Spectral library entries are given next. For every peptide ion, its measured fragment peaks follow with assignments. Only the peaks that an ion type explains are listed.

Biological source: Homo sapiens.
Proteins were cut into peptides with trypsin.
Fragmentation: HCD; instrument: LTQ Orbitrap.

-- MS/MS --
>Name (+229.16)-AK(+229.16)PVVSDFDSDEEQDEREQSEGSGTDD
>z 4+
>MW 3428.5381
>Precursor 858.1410
#MZ,Rel. Int.,annotation
230.1701,0.338,tag ion
249.0711,0.446,y(2)
427.7949,0.408,b(4)^2
477.3319,0.287,b(5)^2
578.3587,1.000,b(7)^2
651.8918,0.193,b(8)^2
709.4077,0.694,b(9)^2
810.4349,0.769,b(11)^2
845.7458,0.204,b(18)^3
874.9537,0.312,b(12)^2
888.4320,0.518,b(19)^3
939.4797,0.280,b(13)^2
960.4534,0.260,b(21)^3
1061.0221,0.220,b(15)^2
Confidence in the match: 99%

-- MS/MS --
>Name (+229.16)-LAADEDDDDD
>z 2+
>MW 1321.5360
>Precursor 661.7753
#MZ,Rel. Int.,annotation
102.0544,0.174,E immonium
134.0444,0.100,y(1)
230.1696,0.666,tag ion
231.0605,0.332,y(2)-H2O
249.0705,0.098,y(2)
315.2599,0.081,a(1)
343.2540,0.271,b(1)
414.2903,0.439,b(2)
485.3262,0.371,b(3)
600.3531,1.000,b(4)
729.3949,0.341,b(5)
844.4221,0.351,b(6)
1074.4802,0.209,b(8)
Confidence in the match: 99%

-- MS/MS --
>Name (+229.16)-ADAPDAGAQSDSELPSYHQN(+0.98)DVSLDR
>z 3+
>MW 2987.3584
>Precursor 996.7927
#MZ,Rel. Int.,annotation
101.0704,0.147,Q immonium
110.0710,0.206,H immonium
175.1186,0.528,y(1)
230.1702,0.283,tag ion
416.2335,0.747,b(2)
487.2701,0.646,b(3)
490.2595,0.192,y(4)
542.7527,0.284,y(9)^2
589.3290,0.907,y(5)
613.2699,0.147,PSYHQ internal
699.3502,0.870,b(5)
704.3554,0.832,y(6)
716.3262,0.853,y(12)^2
770.3868,0.634,b(6)
772.8685,0.170,y(13)^2
819.3818,0.891,y(7)
827.4077,0.815,b(7)
898.4447,1.000,b(8)
930.4192,0.258,y(8)-NH3
947.4380,0.535,y(8)
1026.5032,0.450,b(9)
1084.5001,0.452,y(9)
1228.5671,0.263,b(11)
1334.6053,0.193,y(11)
1431.6438,0.864,y(12)
1444.6262,0.228,b(13)
1557.7235,0.192,b(14)
Confidence in the match: 99%